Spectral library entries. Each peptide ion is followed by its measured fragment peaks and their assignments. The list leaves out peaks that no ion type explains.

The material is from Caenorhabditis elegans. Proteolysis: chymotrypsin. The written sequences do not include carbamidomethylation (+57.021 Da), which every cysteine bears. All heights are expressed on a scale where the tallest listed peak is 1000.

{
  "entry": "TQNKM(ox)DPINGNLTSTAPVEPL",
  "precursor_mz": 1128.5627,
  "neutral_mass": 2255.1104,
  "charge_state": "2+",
  "mass_to_charge": [211.14,229.15,230.11,268.17,286.11,325.19,326.17,340.19,358.20,369.21,397.21,399.20,423.22,472.25,496.25,505.21,536.31,554.32,609.34,619.29,625.36,670.32,734.32,880.45,916.45,926.45,944.45,994.50,1058.50,1212.54,1229.56,1278.65,1324.63,1325.63,1342.65,1379.69,1426.67,1638.81,1685.79,1702.81],
  "y": [32,1000,122,32,37,75,658,93,62,33,94,52,45,43,43,70,47,271,62,73,38,142,247,81,36,22,99,45,67,58,92,38,23,34,63,25,63,51,43,45],
  "assignment": ["y2-H2O","y2","b2","internal-APV","internal-NGN","internal-PIN","internal-DPI","y3-H2O","y3","internal-TAPV","internal-APVE","internal-INGN","internal-PVEP","b4","internal-PINGN","internal-NKM(ox)D","y5-H2O","y5","internal-PINGNL","b5","y6","b6-CH4SO","b6","b8-CH4SO","a8","b8-H2O","b8","b9-CH4SO","b9","b11-NH3","b11","b12-CH4SO","b12-H2O","b12-NH3","b12","b13-CH4SO","b13-NH3","b16-CH4SO","b16-NH3","b16"]
}
Estimated confidence: near certain

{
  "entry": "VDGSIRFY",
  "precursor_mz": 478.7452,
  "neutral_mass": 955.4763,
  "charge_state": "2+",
  "mass_to_charge": [120.08,136.08,173.13,182.08,187.11,201.12,215.10,242.08,260.09,272.12,329.15,341.15,414.25,468.22,485.25,598.34,628.34,685.37,724.38,742.39,839.41,857.42],
  "y": [66,35,16,33,247,23,181,17,48,23,45,16,115,97,97,130,18,95,43,1000,136,693],
  "assignment": ["immonium F","immonium Y","internal-SI-CO","y1","a2","internal-SI","b2","internal-DGS-H2O","internal-DGS","b3","y2","b4-H2O","internal-GSIR","y3-NH3","y3","y4","b6","y5","y6-H2O","y6","y7-H2O","y7"]
}
Estimated confidence: near certain